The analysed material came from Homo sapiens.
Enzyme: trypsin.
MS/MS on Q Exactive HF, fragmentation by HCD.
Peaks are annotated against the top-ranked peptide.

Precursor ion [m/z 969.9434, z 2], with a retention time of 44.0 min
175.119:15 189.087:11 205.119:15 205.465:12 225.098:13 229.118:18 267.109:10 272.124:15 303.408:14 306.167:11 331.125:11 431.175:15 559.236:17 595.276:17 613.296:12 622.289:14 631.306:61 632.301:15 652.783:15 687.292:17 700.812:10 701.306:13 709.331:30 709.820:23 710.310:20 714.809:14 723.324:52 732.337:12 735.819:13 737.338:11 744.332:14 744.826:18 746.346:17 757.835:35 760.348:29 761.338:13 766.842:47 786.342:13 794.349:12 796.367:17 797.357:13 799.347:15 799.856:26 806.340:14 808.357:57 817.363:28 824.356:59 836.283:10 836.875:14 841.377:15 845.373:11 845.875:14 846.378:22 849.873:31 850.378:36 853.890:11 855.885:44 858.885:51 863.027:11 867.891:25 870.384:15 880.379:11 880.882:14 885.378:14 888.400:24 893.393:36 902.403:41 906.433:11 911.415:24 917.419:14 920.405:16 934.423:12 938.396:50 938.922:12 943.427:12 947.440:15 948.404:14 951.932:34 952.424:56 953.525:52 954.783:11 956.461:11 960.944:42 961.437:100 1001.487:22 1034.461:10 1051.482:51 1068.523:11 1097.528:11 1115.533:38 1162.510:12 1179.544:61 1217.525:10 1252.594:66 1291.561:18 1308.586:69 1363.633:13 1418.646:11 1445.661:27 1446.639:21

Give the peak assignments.
ST internal 189.087, y2 205.119, HS internal 225.098, b2 229.118, EH internal 267.109, y3 306.167, SDQ internal 331.125, b4 431.175, b5 559.236, y6-H2O 613.296, y6 631.306, b6 687.292, b12-NH3++ 714.809, b12++ 723.324, y13-NH3++ 746.346, b13-H2O++ 757.835, y7 760.348, b13++ 766.842, b7-H2O 806.340, b14-H2O++ 808.357, b14++ 817.363, b7 824.356, y15++ 855.885, b15-H2O++ 858.885, b15++ 867.891, y8-H2O 870.384, y8 888.400, b16-H2O++ 902.403, b16++ 911.415, b8 938.396, precursor-H2O++ 960.944, precursor-NH3++ 961.437, y9 1001.487, b9-NH3 1034.461, b9 1051.482, y10-H2O 1097.528, y10 1115.533, b10-NH3 1162.510, b10 1179.544, y11 1252.594, b11-NH3 1291.561, b11 1308.586, y12-NH3 1363.633, b12 1445.661

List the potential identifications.
LDSDQQHNLQEHSTTSV
Chance of being right: 99%

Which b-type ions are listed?
b2, b4, b5, b6, b7, b8, b9, b10, b11, b12, b13, b14, b15 and b16.

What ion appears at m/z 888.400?
At m/z 888.400 the ion is y8, which denotes the last 8 residues (QEHSTTSV), charge 1+.

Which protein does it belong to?
Lysine-specific demethylase 9 (RSBN1, Q5VWQ0), residues 786 to 802.

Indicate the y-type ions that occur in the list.
y2, y3, y6, y7, y8, y9, y10, y11 and y15.